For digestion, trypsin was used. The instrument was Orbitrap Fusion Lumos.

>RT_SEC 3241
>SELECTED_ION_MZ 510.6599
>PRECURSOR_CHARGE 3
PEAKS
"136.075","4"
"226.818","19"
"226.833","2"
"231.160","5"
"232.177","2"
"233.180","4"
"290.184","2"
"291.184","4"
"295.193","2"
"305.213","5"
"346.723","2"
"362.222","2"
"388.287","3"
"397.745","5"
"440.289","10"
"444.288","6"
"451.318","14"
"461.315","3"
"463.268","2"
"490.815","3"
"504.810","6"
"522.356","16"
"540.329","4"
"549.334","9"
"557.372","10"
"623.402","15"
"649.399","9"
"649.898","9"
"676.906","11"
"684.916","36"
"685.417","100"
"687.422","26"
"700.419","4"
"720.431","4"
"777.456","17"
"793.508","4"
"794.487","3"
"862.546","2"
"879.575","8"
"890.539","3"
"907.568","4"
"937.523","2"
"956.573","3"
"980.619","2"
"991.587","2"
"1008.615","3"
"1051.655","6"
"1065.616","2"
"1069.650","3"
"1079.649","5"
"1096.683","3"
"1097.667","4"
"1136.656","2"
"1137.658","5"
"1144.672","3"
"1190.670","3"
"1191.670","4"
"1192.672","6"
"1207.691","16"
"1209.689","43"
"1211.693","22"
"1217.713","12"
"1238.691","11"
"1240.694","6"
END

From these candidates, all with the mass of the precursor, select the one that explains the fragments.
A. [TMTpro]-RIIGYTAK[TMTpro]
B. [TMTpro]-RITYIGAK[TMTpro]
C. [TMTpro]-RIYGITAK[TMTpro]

C fits best. Matching b and y ions: 12 for A, 10 for B and 15 for C.

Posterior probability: 99%
Annotation:
immonium Y: 136.075
b1²⁺: 231.160
cleaved tag: 305.213
b4²⁺: 397.745
y1: 451.318
b1: 461.315
b6²⁺: 504.810
y2: 522.356
b7²⁺: 540.329
b2-NH3: 557.372
y3: 623.402
b3-NH3: 720.431
b4-NH3: 777.456
y5: 793.508
b4: 794.487
a5: 879.575
b5-NH3: 890.539
b5: 907.568
y6: 956.573
a6: 980.619
b6-NH3: 991.587
b6: 1008.615
a7: 1051.655
y7: 1069.650
b7: 1079.649